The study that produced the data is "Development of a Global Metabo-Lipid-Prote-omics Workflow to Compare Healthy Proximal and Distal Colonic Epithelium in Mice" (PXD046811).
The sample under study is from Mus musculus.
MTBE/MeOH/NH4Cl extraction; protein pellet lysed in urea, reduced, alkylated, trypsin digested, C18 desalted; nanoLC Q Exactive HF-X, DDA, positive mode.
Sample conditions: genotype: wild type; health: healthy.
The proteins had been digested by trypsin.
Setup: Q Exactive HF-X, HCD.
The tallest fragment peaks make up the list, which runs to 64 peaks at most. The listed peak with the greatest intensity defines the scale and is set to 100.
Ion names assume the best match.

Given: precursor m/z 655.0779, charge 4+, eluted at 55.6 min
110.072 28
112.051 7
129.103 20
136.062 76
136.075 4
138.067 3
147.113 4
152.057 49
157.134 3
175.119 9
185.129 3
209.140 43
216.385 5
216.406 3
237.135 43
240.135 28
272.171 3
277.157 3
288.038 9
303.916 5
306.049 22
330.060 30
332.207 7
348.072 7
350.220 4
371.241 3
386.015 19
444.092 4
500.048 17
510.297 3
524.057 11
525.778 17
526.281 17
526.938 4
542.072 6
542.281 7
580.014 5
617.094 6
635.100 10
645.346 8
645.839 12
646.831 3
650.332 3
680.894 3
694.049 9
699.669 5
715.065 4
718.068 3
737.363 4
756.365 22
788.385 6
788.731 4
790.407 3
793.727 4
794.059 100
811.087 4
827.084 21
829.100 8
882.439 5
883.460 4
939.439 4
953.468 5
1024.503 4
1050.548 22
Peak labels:
110.072 → imm. H
136.075 → imm. Y
175.119 → y1
209.140 → a2
237.135 → b2
272.171 → y2
332.207 → b3-H2O
350.220 → b3
ID: HVIGLQM[Oxidation]GSNRGASQAGMTGYGRPR
Estimated probability: 30%
Alternative assignments: HVIGLQMGSNRGASQAGM[Oxidation]TGYGRPR, probability 30%; anything else, probability 40%
Localization is not certain.
Measured neutral mass: 2616.282 Da